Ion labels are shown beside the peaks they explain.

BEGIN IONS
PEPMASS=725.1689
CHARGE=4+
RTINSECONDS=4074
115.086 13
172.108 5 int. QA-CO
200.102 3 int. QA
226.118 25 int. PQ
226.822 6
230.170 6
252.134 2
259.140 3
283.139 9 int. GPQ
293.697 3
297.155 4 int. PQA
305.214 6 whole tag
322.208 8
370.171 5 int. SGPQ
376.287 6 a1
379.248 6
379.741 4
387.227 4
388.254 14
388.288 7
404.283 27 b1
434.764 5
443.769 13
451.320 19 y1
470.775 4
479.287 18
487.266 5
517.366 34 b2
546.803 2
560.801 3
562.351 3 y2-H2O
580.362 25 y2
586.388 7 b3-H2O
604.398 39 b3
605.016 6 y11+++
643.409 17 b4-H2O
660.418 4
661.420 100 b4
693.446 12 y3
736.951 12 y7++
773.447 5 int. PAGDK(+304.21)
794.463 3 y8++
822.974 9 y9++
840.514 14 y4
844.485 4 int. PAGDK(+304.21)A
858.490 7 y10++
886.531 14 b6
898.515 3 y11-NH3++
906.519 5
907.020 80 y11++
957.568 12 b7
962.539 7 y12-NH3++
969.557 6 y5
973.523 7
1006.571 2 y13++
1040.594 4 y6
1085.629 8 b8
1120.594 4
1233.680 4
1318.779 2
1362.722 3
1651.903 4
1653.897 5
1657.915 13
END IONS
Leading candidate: (+304.21)-VLSGPQAQPAGDK(+304.21)AEFIEK(+304.21) (very high)
Elemental formula: C112[13C]21H216N26[15N]6O38
Precursor error: -0.5 ppm
Share of listed intensity explained: 76%
Bonds covered: 17 of 18
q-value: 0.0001
Residues whose order the peaks leave open: P5-Q6

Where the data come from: Protease for the digest: trypsin. MS instrument: Orbitrap Fusion Lumos.